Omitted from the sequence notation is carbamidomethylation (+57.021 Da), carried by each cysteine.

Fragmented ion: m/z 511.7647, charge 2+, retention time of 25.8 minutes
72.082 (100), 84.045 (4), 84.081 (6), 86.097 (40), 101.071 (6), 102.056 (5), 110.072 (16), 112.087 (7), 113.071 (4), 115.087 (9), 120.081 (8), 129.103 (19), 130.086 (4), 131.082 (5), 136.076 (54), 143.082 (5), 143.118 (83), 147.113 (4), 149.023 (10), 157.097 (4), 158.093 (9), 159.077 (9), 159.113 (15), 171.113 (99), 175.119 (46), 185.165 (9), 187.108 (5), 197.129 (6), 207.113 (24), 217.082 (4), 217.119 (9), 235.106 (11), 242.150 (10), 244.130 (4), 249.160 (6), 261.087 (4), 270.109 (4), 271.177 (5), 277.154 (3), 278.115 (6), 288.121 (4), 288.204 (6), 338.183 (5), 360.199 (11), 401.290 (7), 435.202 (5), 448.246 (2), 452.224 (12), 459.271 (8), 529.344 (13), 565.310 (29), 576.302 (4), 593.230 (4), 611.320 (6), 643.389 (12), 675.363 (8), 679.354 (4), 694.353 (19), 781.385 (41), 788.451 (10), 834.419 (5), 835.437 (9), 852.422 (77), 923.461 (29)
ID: VAASELNYR - high
Molecular formula: C44H71N13O15; Calculated monoisotopic mass: 1021.5193 Da; Mass error: -4.3 ppm; Source protein: Maltooligosyl trehalose synthase ((1, 4)-alpha-D-glucan 1-alpha-D-glucosylmutase) (treY, Q0RNX0); Protein's organism: Frankia alni
Peaks accounted for:
ion	m/z
y1	175.119
y2	338.183
y3	452.224
y4	565.310
y5	694.353
y6	781.385
y7	852.422
y8	923.461
b2	171.113
b3	242.150
y1-NH3	158.093
y3-NH3	435.202
y7-H2O	834.419
a2	143.118
internal AA-CO	115.087
internal AS-CO	131.082
internal AA	143.082
internal AS	159.077
internal SE	217.082
internal ASE-H2O	270.109
internal NY	278.115
internal ASE	288.121
imm. V	72.082
imm. E-H2O	84.045
imm. L/I	86.097
imm. E	102.056
imm. R-NH3	112.087
imm. Y	136.076

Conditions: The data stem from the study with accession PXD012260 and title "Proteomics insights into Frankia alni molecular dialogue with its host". Sample organism: Frankia alni ACN14a. Digestion: trypsin. MS instrument: Q Exactive.